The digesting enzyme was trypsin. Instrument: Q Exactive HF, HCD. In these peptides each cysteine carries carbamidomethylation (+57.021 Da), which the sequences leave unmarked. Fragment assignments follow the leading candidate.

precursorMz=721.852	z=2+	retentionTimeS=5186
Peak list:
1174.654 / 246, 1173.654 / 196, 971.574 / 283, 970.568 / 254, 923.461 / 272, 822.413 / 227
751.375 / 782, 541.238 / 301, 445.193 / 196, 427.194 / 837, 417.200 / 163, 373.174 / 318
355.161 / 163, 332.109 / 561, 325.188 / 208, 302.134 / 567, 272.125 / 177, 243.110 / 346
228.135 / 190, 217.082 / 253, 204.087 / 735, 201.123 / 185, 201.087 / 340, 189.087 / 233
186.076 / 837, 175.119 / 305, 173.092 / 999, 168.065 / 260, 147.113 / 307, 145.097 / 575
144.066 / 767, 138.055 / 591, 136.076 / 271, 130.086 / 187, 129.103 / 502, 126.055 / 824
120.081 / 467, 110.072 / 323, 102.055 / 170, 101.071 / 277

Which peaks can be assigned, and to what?
243.110 = y2, 427.194 = y4, 541.238 = y5, 751.375 = y7, 822.413 = y8, 923.461 = y9, 173.092 = b2, 302.134 = b3, 373.174 = b4, 355.161 = b4-H2O, 145.097 = a2, 272.125 = internal AEA, 325.188 = internal PIN, 102.055 = imm(E), 110.072 = imm(H), 120.081 = imm(F)

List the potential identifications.
TAEAFTAPINPSHS 99%

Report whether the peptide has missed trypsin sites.
Missed sites: 0.

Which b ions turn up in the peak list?
b2, b3 and b4.